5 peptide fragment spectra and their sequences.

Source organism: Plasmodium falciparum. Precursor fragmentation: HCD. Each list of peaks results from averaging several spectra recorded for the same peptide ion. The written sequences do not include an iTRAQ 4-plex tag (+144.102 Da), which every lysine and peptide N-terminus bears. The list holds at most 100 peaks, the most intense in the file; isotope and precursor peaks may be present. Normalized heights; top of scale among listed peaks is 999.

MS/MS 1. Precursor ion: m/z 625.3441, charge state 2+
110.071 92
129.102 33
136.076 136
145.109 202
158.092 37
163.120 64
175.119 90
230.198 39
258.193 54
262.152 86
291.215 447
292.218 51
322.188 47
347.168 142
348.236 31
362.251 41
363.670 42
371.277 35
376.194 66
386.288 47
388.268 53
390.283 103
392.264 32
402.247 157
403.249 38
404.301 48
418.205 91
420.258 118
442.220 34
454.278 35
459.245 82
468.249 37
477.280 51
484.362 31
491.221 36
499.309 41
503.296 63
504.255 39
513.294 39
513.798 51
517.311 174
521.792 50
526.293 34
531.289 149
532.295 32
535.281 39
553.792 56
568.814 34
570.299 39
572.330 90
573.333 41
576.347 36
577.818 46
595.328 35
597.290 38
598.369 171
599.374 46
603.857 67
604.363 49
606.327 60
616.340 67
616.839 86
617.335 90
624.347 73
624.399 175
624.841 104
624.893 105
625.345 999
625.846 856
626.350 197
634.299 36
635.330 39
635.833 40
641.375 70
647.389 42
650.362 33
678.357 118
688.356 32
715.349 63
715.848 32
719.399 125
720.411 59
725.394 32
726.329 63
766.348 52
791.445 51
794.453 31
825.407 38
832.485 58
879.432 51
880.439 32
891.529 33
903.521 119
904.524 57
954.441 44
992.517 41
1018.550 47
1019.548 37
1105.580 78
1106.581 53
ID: SDALFIHFR [almost certain, 99%]
Mods: only the fixed ones; Molecular formula: C56[13C]3H88N15[15N]O14; Cleavages seen: 8 of 8
Assignments: 110.071 (Imm-H), 145.109 (tag ion), 158.092 (y1-17), 175.119 (y1), 322.188 (y2), 347.168 (b2), 418.205 (b3), 442.220 (y3-17), 459.245 (y3), 503.296 (a4), 531.289 (b4), 532.295 (b4 iso1), 572.330 (y4), 573.333 (y4 iso1), 616.340 (precursor-18(2+)), 616.839 (precursor-18(2+) iso1), 617.335 (precursor-18(2+) iso2), 625.345 (precursor(2+)), 625.846 (precursor(2+) iso1), 626.350 (precursor(2+) iso2), 650.362 (a5), 678.357 (b5), 719.399 (y5), 720.411 (y5 iso1), 791.445 (b6), 832.485 (y6), 903.521 (y7), 904.524 (y7 iso1), 1018.550 (y8), 1019.548 (y8 iso1)

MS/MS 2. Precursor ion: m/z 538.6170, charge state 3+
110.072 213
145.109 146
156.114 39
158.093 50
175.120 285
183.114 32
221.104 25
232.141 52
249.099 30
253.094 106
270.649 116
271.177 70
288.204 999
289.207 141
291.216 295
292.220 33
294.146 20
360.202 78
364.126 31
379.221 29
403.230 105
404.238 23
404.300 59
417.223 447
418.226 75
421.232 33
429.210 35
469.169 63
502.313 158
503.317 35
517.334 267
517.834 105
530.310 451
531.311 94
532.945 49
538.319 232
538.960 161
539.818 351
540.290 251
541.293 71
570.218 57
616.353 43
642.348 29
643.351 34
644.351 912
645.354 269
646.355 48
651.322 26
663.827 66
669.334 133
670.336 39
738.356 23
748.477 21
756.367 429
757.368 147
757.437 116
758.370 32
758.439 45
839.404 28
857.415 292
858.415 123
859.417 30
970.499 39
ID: SQGINLTSEHDIR [almost certain, 99%]
Mods: only the fixed ones; Molecular formula: C64[13C]3H112N21[15N]O24; Cleavages seen: 12 of 12
Assignments: 110.072 (Imm-H), 145.109 (tag ion), 158.093 (y1-17), 175.120 (y1), 232.141 (b1), 253.094 (int. HD), 270.649 (y4(2+)), 271.177 (y2-17), 288.204 (y2), 289.207 (y2 iso1), 360.202 (b2), 403.230 (y3), 404.238 (y3 iso1), 417.223 (b3), 418.226 (b3 iso1), 429.210 (y7(2+)), 469.169 (int. SEHD), 502.313 (a4), 503.317 (a4 iso1), 530.310 (b4), 531.311 (b4 iso1), 532.945 (precursor-17(3+)), 540.290 (y4), 541.293 (y4 iso1), 616.353 (a5), 644.351 (b5), 645.354 (b5 iso1), 646.355 (b5 iso2), 651.322 (y5-18), 663.827 (b11(2+)), 669.334 (y5), 670.336 (y5 iso1), 738.356 (y6-18), 756.367 (y6), 757.368 (y6 iso1), 757.437 (b6), 758.370 (y6 iso2), 758.439 (b6 iso1), 839.404 (y7-18), 857.415 (y7), 858.415 (y7 iso1), 859.417 (y7 iso2), 970.499 (y8)

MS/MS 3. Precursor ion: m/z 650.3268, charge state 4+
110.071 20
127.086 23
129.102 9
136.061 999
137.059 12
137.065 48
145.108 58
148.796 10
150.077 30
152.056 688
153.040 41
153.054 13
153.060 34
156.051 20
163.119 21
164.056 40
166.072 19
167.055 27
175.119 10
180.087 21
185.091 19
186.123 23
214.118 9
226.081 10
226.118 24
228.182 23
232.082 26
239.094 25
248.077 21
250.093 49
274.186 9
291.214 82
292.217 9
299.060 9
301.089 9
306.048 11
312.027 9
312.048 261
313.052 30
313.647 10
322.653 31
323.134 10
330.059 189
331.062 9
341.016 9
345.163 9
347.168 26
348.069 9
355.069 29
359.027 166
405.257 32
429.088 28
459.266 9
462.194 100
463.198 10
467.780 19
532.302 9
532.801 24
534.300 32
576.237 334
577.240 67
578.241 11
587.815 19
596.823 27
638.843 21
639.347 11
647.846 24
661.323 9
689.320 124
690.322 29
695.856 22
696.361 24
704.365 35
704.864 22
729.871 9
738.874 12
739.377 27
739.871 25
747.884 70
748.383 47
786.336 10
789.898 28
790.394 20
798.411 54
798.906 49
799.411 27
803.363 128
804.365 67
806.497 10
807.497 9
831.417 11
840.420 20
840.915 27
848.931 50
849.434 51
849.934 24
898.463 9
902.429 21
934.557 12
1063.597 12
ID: SDDNINVTTSNTEEQKENK [almost certain, 99%]
Mods: only the fixed ones; Molecular formula: C97[13C]9H176N29[15N]3O43; Cleavages seen: 16 of 18
Assignments: 145.108 (tag ion), 274.186 (y1-17), 291.214 (y1), 292.217 (y1 iso1), 347.168 (b2), 405.257 (y2), 459.266 (y5-17(2+)), 462.194 (b3), 463.198 (b3 iso1), 467.780 (y5(2+)), 532.302 (y6(2+)), 534.300 (y3), 576.237 (b4), 577.240 (b4 iso1), 578.241 (b4 iso2), 587.815 (y7-18(2+)), 596.823 (y7(2+)), 661.323 (a5), 689.320 (b5), 690.322 (b5 iso1), 695.856 (y9-17(2+)), 696.361 (y9-17(2+) iso1), 704.365 (y9(2+)), 704.864 (y9(2+) iso1), 738.874 (y10-18(2+)), 739.377 (y10-17(2+)), 739.871 (y10-17(2+) iso1), 747.884 (y10(2+)), 748.383 (y10(2+) iso1), 786.336 (b6-17), 789.898 (y11-17(2+)), 790.394 (y11-17(2+) iso1), 798.411 (y11(2+)), 798.906 (y11(2+) iso1), 799.411 (y11(2+) iso2), 803.363 (b6), 804.365 (b6 iso1), 806.497 (y4), 807.497 (y4 iso1), 840.420 (y12-17(2+)), 840.915 (y12-17(2+) iso1), 848.931 (y12(2+)), 849.434 (y12(2+) iso1), 849.934 (y12(2+) iso2), 898.463 (y13(2+)), 902.429 (b7), 934.557 (y5), 1063.597 (y6)

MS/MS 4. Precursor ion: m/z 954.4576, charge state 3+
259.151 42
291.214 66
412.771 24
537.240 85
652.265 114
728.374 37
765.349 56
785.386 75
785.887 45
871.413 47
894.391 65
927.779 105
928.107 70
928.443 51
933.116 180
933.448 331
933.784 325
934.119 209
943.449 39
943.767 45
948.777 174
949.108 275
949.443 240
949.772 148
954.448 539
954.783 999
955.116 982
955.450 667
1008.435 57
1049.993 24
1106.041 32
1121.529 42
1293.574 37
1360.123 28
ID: NYDDIENLGDNNNSSNDM[+15.9949]LKK [highly likely, 90%]
Mods: oxidation on M18; Molecular formula: C109[13C]9H189N32[15N]3O45S; Cleavages seen: 9 of 20
Assignments: 259.151 (b1), 291.214 (y1), 537.240 (b3), 652.265 (b4), 765.349 (b5), 894.391 (b6), 933.116 (precursor-64(3+)), 933.448 (precursor-64(3+) iso1), 933.784 (precursor-64(3+) iso2), 934.119 (precursor-64(3+) iso3), 948.777 (precursor-17(3+)), 949.108 (precursor-17(3+) iso1), 949.443 (precursor-17(3+) iso2), 949.772 (precursor-17(3+) iso3), 954.448 (precursor(3+)), 954.783 (precursor(3+) iso1), 955.116 (precursor(3+) iso2), 955.450 (precursor(3+) iso3), 1008.435 (b7), 1121.529 (b8), 1293.574 (b10)

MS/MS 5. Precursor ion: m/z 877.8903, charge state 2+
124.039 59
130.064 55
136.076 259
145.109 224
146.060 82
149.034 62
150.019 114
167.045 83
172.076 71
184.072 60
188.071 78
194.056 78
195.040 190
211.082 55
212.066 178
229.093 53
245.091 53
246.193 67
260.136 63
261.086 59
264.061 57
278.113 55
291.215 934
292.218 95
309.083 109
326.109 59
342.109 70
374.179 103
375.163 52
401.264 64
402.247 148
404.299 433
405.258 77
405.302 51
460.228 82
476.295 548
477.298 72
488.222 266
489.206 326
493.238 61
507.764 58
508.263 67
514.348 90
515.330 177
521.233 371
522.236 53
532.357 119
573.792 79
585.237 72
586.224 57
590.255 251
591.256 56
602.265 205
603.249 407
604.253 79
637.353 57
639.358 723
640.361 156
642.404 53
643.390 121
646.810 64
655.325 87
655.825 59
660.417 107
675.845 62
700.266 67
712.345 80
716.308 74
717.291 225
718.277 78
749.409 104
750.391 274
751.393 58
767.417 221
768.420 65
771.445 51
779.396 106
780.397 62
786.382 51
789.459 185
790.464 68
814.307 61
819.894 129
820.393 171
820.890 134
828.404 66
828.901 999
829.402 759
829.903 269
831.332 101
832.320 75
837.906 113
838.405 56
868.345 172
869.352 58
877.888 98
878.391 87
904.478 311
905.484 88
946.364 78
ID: MMNS[+79.9663]YDEQQLK [almost certain, 99%]
Mods: phosphorylation on S4; Molecular formula: C65[13C]6H116N17[15N]2O26PS2; Cleavages seen: 7 of 10
Assignments: 136.076 (Imm-Y), 145.109 (tag ion), 291.215 (y1), 292.218 (y1 iso1), 404.299 (y2), 405.302 (y2 iso1), 493.238 (a3), 514.348 (y3-18), 515.330 (y3-17), 521.233 (b3), 522.236 (b3 iso1), 532.357 (y3), 590.255 (b4-98), 591.256 (b4-98 iso1), 642.404 (y4-18), 643.390 (y4-17), 660.417 (y4), 771.445 (y5-18), 789.459 (y5), 790.464 (y5 iso1), 828.901 (precursor-98(2+)), 829.402 (precursor-98(2+) iso1), 829.903 (precursor-98(2+) iso2), 868.345 (b6-98), 869.352 (b6-98 iso1), 877.888 (precursor(2+)), 878.391 (precursor(2+) iso1), 904.478 (y6), 905.484 (y6 iso1)